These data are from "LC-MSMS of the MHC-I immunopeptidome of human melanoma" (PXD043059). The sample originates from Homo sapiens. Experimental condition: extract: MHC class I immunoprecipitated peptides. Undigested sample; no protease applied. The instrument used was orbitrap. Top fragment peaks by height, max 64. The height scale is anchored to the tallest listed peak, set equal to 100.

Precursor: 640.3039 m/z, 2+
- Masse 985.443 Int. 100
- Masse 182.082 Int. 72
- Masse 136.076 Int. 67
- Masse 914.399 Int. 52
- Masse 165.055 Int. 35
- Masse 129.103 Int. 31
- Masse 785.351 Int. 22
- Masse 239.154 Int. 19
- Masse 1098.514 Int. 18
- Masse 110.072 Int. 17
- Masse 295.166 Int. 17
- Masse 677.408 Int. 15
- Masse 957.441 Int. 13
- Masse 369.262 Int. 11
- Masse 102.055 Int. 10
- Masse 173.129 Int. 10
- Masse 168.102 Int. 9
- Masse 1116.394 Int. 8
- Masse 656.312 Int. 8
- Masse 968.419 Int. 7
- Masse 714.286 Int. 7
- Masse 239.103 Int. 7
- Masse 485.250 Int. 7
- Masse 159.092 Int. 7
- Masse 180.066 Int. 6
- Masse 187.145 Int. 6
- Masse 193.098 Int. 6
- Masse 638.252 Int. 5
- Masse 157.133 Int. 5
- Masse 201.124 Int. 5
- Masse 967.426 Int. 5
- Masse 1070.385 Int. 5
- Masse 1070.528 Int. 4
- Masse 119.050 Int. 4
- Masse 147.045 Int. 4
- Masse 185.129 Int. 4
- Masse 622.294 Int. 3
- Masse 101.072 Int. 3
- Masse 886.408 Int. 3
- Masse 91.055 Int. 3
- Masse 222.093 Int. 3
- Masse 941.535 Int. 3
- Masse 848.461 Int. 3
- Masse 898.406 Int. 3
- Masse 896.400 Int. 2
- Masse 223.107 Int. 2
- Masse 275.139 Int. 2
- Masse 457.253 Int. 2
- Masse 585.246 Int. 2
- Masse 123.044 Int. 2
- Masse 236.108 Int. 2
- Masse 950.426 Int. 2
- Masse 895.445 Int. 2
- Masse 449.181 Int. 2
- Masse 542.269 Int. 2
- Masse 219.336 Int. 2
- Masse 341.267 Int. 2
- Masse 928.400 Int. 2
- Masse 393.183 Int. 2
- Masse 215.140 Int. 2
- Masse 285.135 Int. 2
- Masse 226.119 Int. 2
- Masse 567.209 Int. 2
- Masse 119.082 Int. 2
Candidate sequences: {"SIFHGNEEALY": "near certain"}
Calculated monoisotopic mass: 1278.5881 Da; Mass error: +4.0 ppm; Matched intensity: 66%; Species: Homo sapiens; Precursor neutral mass: 1278.593 Da; Order taken from the database: S1-I2, F3-H4
Peak identities:
- Masse 985.443 Int. 100 [b9+]
- Masse 182.082 Int. 72 [y1+]
- Masse 136.076 Int. 67 [imm. Y]
- Masse 914.399 Int. 52 [b8+]
- Masse 165.055 Int. 35 [none]
- Masse 129.103 Int. 31 [none]
- Masse 785.351 Int. 22 [b7+]
- Masse 239.154 Int. 19 [none]
- Masse 1098.514 Int. 18 [b10+]
- Masse 110.072 Int. 17 [imm. H]
- Masse 295.166 Int. 17 [y2+]
- Masse 677.408 Int. 15 [none]
- Masse 957.441 Int. 13 [a9+]
- Masse 369.262 Int. 11 [none]
- Masse 102.055 Int. 10 [imm. E]
- Masse 173.129 Int. 10 [a2+]
- Masse 168.102 Int. 9 [none]
- Masse 1116.394 Int. 8 [none]
- Masse 656.312 Int. 8 [b6+]
- Masse 968.419 Int. 7 [b9-NH3+]
- Masse 714.286 Int. 7 [none]
- Masse 239.103 Int. 7 [none]
- Masse 485.250 Int. 7 [b4+]
- Masse 159.092 Int. 7 [none]
- Masse 180.066 Int. 6 [none]
- Masse 187.145 Int. 6 [none]
- Masse 193.098 Int. 6 [none]
- Masse 638.252 Int. 5 [none]
- Masse 157.133 Int. 5 [int AL-CO]
- Masse 201.124 Int. 5 [b2+]
- Masse 967.426 Int. 5 [b9-H2O+]
- Masse 1070.385 Int. 5 [none]
- Masse 1070.528 Int. 4 [a10+]
- Masse 119.050 Int. 4 [none]
- Masse 147.045 Int. 4 [none]
- Masse 185.129 Int. 4 [int AL]
- Masse 622.294 Int. 3 [none]
- Masse 101.072 Int. 3 [none]
- Masse 886.408 Int. 3 [a8+]
- Masse 91.055 Int. 3 [none]
- Masse 222.093 Int. 3 [none]
- Masse 941.535 Int. 3 [none]
- Masse 848.461 Int. 3 [none]
- Masse 898.406 Int. 3 [none]
- Masse 896.400 Int. 2 [b8-H2O+]
- Masse 223.107 Int. 2 [none]
- Masse 275.139 Int. 2 [none]
- Masse 457.253 Int. 2 [a4+]
- Masse 585.246 Int. 2 [none]
- Masse 123.044 Int. 2 [none]
- Masse 236.108 Int. 2 [none]
- Masse 950.426 Int. 2 [none]
- Masse 895.445 Int. 2 [none]
- Masse 449.181 Int. 2 [none]
- Masse 542.269 Int. 2 [b5+]
- Masse 219.336 Int. 2 [none]
- Masse 341.267 Int. 2 [none]
- Masse 928.400 Int. 2 [none]
- Masse 393.183 Int. 2 [b7++]
- Masse 215.140 Int. 2 [none]
- Masse 285.135 Int. 2 [int FH]
- Masse 226.119 Int. 2 [none]
- Masse 567.209 Int. 2 [none]
- Masse 119.082 Int. 2 [none]